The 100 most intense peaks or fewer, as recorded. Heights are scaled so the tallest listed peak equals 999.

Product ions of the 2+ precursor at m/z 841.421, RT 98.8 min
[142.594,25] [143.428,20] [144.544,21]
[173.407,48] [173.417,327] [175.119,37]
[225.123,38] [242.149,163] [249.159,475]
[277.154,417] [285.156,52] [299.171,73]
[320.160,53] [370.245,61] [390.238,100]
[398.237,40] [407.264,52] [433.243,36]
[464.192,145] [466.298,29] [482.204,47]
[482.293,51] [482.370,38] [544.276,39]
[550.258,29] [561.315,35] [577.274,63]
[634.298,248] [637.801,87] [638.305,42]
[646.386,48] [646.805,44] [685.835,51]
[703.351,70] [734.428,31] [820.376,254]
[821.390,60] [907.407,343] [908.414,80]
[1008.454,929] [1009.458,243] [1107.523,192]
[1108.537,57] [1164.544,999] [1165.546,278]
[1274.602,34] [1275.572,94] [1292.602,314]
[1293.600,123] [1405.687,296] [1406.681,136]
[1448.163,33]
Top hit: YILQGVTSWGLGC(cm)AR
Confidence: high, 99%
Modifications: carboxymethylation on C13
Cleavages seen: 11 of 14
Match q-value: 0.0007
Precursor neutral mass: 1680.827 Da
Peaks accounted for: y1+ 175.119, internal LQ 242.149, a2+ 249.159, b2+ 277.154, internal QGV 285.156, internal LQG 299.171, b3+ 390.238, internal LQGV 398.237, y4+ 464.192, y5+ 577.274, y6+ 634.298, y12-H2O++ 637.801, y12-H2O++ isotope 638.305, y12++ 646.805, y13++ 703.351, y7+ 820.376, y8+ 907.407, y8+ isotope 908.414, y9+ 1008.454, y9+ isotope 1009.458, y10+ 1107.523, y11+ 1164.544, y11+ isotope 1165.546, y12-H2O+ 1274.602, y12-NH3+ 1275.572, y12+ 1292.602, y12+ isotope 1293.600, y13+ 1405.687, y13+ isotope 1406.681

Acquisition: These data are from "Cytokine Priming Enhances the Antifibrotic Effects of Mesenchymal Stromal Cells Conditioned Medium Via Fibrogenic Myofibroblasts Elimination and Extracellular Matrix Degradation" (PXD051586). Organism(s): Homo sapiens. The sample: strain: adipose-derived mesenchymal stromal cells; material: conditioned medium; treatment: none (resting); extract: proteins retained on 3 kDa filter. Digestion protease: trypsin. The mass spectrometer used for acquisition was Orbitrap Fusion.